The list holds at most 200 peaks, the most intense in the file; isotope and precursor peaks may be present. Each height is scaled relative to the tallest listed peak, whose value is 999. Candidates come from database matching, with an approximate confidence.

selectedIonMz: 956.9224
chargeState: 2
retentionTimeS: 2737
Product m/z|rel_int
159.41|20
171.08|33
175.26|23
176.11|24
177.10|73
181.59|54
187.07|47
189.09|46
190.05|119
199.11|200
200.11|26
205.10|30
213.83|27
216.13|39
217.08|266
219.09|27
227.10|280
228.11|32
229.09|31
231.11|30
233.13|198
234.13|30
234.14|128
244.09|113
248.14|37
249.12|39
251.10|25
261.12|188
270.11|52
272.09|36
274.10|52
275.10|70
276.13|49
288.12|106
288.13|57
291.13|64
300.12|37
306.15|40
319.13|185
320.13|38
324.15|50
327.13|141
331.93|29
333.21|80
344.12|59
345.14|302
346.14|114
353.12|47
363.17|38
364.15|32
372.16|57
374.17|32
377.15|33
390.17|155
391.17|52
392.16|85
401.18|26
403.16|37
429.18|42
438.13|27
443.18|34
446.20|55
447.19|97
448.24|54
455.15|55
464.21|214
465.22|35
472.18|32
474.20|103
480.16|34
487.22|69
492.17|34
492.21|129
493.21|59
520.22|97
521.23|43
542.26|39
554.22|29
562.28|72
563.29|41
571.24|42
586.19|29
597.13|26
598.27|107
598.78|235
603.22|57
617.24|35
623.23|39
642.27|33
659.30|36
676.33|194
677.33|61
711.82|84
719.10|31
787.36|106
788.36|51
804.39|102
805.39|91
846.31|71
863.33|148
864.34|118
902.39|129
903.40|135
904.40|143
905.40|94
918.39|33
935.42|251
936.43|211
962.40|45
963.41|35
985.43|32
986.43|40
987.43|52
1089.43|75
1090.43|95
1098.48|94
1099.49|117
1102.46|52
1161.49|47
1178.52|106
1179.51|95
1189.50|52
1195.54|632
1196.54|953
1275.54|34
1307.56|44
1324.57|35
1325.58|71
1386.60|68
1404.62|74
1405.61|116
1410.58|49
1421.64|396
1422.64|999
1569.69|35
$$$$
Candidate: TDAGFPEPYMQNNDVSK
Est. probability: 99%
Modifications: none; Explained intensity: 45%; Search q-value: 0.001; Source protein: Uncharacterized protein (NVIE_1457, A0A060HQ44); Measured neutral mass: 1911.830 Da; Stretches of unproven order: T1-D2, S16-K17
Interpreted peaks:
  189.09 a2
  216.13 y2-18
  217.08 b2
  234.14 y2
  244.09 internal-DAG
  270.11 b3-18
  276.13 internal-AGF
  288.12 b3
  306.15 internal-PEP-18
  324.15 internal-PEP
  327.13 b4-18
  333.21 y3
  344.12 internal-NND
  345.14 b4
  346.14 b4 13C
  372.16 internal-EPY-18
  374.17 internal-FPE
  390.17 internal-EPY
  391.17 internal-EPY 13C
  392.16 internal-PYM
  448.24 y4
  464.21 a5
  465.22 a5 13C
  472.18 internal-QNND
  474.20 b5-18
  487.22 internal-PEPY
  492.21 b5
  493.21 b5 13C
  520.22 internal-PYMQ
  521.23 internal-PYMQ 13C
  562.28 y5
  563.29 y5 13C
  598.27 y10(2+)
  659.30 y6-17
  676.33 y6
  677.33 y6 13C
  787.36 y7-17
  788.36 y7-17 13C
  804.39 y7
  805.39 y7 13C
  935.42 y8
  936.43 y8 13C
  1098.48 y9
  1099.49 y9 13C
  1178.52 y10-17
  1195.54 y10
  1307.56 y11-17
  1324.57 y11
  1404.62 y12-17
  1405.61 y12-17 13C
  1421.64 y12

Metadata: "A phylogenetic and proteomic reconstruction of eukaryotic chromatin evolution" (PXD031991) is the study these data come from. Experimental condition: organism: Acanthamoeba castellanii; extract: acid-extracted histones. Enzymatic digestion was performed using trypsin. The mass spectrometer used was Orbitrap Fusion Lumos, with HCD as the fragmentation method.